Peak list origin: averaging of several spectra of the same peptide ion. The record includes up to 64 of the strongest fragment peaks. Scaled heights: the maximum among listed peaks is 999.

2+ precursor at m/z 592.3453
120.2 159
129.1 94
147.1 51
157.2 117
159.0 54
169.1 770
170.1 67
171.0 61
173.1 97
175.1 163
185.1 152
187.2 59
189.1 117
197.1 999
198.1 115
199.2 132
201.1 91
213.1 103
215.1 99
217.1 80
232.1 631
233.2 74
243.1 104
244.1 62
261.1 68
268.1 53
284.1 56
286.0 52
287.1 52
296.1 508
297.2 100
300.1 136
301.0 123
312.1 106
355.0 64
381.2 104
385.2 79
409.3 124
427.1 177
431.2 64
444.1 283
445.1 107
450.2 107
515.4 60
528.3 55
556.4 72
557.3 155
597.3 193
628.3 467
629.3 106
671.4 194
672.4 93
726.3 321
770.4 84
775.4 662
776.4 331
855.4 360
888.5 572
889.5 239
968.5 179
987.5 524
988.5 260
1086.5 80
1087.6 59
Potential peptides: {"PVVLFAIPDGR": "confident"}
Mods: none
Cleavages seen: 9 of 10
Interpreted peaks: 120.2 -> immonium F, 157.2 -> y1-H2O, 169.1 -> a2, 175.1 -> y1, 197.1 -> b2, 215.1 -> y2-NH3, 232.1 -> y2, 268.1 -> a3, 296.1 -> b3, 409.3 -> b4, 427.1 -> y4-NH3, 444.1 -> y4, 445.1 -> y4 iso1, 528.3 -> a5, 556.4 -> b5, 557.3 -> y5, 628.3 -> y6, 629.3 -> y6 iso1, 775.4 -> y7, 776.4 -> y7 iso1, 888.5 -> y8, 889.5 -> y8 iso1, 987.5 -> y9, 988.5 -> y9 iso1, 1086.5 -> y10, 1087.6 -> y10 iso1

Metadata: Source species: Zea mays. Precursor fragmentation: HCD. Low-resolution MS/MS; allow 0.5 m/z on fragment masses.